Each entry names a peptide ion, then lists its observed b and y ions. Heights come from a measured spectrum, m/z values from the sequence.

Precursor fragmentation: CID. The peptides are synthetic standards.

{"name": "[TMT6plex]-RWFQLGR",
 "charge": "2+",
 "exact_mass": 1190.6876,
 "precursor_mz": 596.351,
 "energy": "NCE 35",
 "peakList": [[175.119, 6, "y1"], [232.140, 5, "y2"], [345.224, 12, "y3"], [386.271, 32, "b1"], [424.242, 23, "b4++"], [473.283, 12, "y4"], [480.784, 16, "b5++"], [509.295, 42, "b6++"], [572.351, 10, "b2"], [620.352, 14, "y5"], [719.419, 8, "b3"], [806.431, 100, "y6"], [847.478, 18, "b4"], [960.562, 8, "b5"], [1017.583, 60, "b6"]]}

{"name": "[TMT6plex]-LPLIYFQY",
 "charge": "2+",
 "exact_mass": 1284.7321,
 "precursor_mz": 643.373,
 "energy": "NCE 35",
 "peakList": [[310.140, 23, "y2"], [343.254, 9, "b1"], [440.307, 17, "b2"], [457.208, 34, "y3"], [553.391, 14, "b3"], [620.271, 69, "y4"], [666.475, 82, "b4"], [733.356, 11, "y5"], [829.539, 100, "b5"], [943.492, 9, "y7"], [976.607, 54, "b6"], [1104.666, 11, "b7"]]}

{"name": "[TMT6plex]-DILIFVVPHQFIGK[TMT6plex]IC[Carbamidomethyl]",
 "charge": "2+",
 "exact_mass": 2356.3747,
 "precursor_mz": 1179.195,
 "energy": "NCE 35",
 "peakList": [[345.197, 4, "b1"], [458.281, 9, "b2"], [571.365, 23, "b3"], [649.390, 1, "y3"], [664.871, 1, "y9++"], [684.449, 30, "b4"], [706.412, 9, "y4"], [819.496, 5, "y5"], [831.518, 40, "b5"], [930.586, 58, "b6"], [966.564, 9, "y6"], [1007.100, 3, "y15++"], [1029.655, 55, "b7"], [1033.632, 21, "b14++"], [1090.174, 24, "b15++"], [1094.623, 6, "y7"], [1126.707, 1, "b8"], [1231.682, 8, "y8"], [1263.766, 2, "b9"], [1328.735, 100, "y9"], [1391.825, 2, "b10"], [1427.803, 21, "y10"], [1526.871, 9, "y11"], [1538.893, 3, "b11"], [1651.977, 3, "b12"], [1673.940, 14, "y12"], [1787.024, 4, "y13"], [1900.108, 2, "y14"]]}

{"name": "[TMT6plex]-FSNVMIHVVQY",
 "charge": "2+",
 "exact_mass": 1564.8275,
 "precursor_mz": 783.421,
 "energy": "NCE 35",
 "peakList": [[310.140, 2, "y2"], [377.239, 1, "b1"], [379.713, 3, "y6++"], [409.208, 3, "y3"], [464.271, 3, "b2"], [508.277, 2, "y4"], [529.786, 55, "b7++"], [578.314, 8, "b3"], [579.321, 94, "b8++"], [628.855, 71, "b9++"], [645.336, 13, "y5"], [677.382, 5, "b4"], [692.884, 100, "b10++"], [758.420, 3, "y6"], [808.422, 11, "b5"], [889.460, 1, "y7"], [921.507, 38, "b6"], [1058.565, 10, "b7"], [1157.634, 14, "b8"], [1256.702, 8, "b9"]]}

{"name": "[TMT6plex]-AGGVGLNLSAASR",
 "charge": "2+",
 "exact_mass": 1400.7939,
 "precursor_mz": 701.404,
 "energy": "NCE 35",
 "peakList": [[262.151, 4, "y2"], [301.207, 23, "b1"], [302.674, 2, "y6++"], [333.188, 7, "y3"], [358.229, 18, "b2"], [404.225, 5, "y4"], [415.250, 38, "b3"], [416.238, 3, "y8++"], [491.257, 34, "y5"], [514.319, 48, "b4"], [571.340, 50, "b5"], [604.341, 16, "y6"], [684.424, 51, "b6"], [718.384, 24, "y7"], [798.467, 71, "b7"], [831.468, 13, "y8"], [888.490, 100, "y9"], [911.551, 49, "b8"], [987.558, 17, "y10"], [998.583, 35, "b9"], [1044.580, 27, "y11"], [1069.620, 29, "b10"], [1101.601, 98, "y12"], [1140.657, 28, "b11"], [1227.689, 30, "b12"]]}

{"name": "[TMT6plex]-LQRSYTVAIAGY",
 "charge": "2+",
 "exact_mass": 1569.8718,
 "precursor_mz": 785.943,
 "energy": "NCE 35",
 "peakList": [[239.103, 1, "y2"], [310.140, 2, "y3"], [343.254, 2, "b1"], [471.313, 1, "b2"], [489.782, 8, "b6++"], [494.261, 1, "y5"], [539.316, 29, "b7++"], [574.835, 85, "b8++"], [614.820, 1, "y11++"], [627.414, 2, "b3"], [631.377, 67, "b9++"], [666.896, 100, "b10++"], [695.406, 36, "b11++"], [714.446, 2, "b4"], [877.509, 3, "b5"], [978.557, 4, "b6"], [1077.625, 11, "b7"], [1100.573, 2, "y10"], [1148.662, 23, "b8"], [1228.632, 2, "y11"], [1261.747, 10, "b9"], [1332.784, 2, "b10"]]}